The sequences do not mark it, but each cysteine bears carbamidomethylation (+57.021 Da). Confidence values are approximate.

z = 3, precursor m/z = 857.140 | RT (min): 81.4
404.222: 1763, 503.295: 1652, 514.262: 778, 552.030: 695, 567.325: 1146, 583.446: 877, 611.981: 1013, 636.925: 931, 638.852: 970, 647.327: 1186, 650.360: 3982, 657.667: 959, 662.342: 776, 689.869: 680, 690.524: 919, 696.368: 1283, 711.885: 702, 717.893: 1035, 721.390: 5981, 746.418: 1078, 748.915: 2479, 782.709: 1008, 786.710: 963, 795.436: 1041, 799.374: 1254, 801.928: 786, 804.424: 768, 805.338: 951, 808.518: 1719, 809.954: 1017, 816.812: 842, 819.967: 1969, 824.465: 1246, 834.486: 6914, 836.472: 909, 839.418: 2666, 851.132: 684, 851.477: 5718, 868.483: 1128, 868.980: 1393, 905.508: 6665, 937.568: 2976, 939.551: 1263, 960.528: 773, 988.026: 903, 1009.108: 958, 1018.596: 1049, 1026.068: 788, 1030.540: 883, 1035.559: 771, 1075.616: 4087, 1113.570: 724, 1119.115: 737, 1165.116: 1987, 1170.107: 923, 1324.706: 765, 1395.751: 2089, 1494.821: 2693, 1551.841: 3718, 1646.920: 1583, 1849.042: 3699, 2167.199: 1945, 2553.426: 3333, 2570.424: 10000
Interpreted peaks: 404.222 y4, 503.295 y5, 650.360 y6, 721.390 y7, 834.486 y8, 905.508 y9, 1018.596 y10, 1075.616 y11, 717.893 y15²⁺, 808.518 b8, 937.568 b9, 1494.821 b15, 1551.841 b16, 868.483 b18²⁺, 1849.042 b19, 960.528 b20²⁺, 1119.115 b23²⁺, 1646.920 b17-H2O, 824.465 b17-NH3²⁺, 851.132 precursor-H2O³⁺, 851.477 precursor-NH3³⁺, 868.980 b18²⁺+i
Best hit: LKPGVTLVEPTSGNTGIALAFVAASR
Probability: 90%
Modifications: none; Molecular formula: C115H193N31O35; Matched intensity: 51%; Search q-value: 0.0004

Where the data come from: Digested with trypsin. MS/MS acquired on timsTOF Pro.